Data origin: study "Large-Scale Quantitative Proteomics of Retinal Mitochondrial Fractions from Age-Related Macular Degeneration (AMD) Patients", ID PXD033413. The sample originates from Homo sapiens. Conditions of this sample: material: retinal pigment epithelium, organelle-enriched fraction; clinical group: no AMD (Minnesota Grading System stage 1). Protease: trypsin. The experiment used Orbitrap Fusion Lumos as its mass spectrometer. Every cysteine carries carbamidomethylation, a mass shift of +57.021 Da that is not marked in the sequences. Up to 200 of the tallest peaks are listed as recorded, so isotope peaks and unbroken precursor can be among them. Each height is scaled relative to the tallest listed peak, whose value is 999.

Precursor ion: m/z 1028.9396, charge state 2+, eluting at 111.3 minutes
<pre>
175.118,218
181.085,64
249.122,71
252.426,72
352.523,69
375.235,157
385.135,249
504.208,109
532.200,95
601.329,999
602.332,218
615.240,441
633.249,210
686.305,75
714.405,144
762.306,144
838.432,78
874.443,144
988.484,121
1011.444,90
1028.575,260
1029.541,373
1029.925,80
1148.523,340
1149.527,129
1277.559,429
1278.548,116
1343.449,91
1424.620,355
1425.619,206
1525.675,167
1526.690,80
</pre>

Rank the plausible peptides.
(pyro)-QTGDFTFECNCLPETVR 99%

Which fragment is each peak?
175.118: y1, 375.235: y3, 601.329: y5, 714.405: y6, 874.443: y7, 988.484: y8, 1148.523: y9, 1277.559: y10, 1424.620: y11, 1525.675: y12, 385.135: b4, 532.200: b5, 633.249: b6, 1343.449: b11, 615.240: b6-H2O, 762.306: b7-H2O, 504.208: a5, 249.122: internal FT, 602.332: y5 13C, 1149.527: y9 13C, 1425.619: y11 13C, 1526.690: y12 13C

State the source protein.
Notch homolog 2 N-terminal-like protein R (NOTCH2NLR, A0A096LNW5), residues 238 to 254 (not unique: other genes encoding it, 3).

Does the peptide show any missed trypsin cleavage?
No, none.

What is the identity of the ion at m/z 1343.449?
For m/z 1343.449, the assignment is b11: the first 11 residues (QTGDFTFECNC), charge 1+.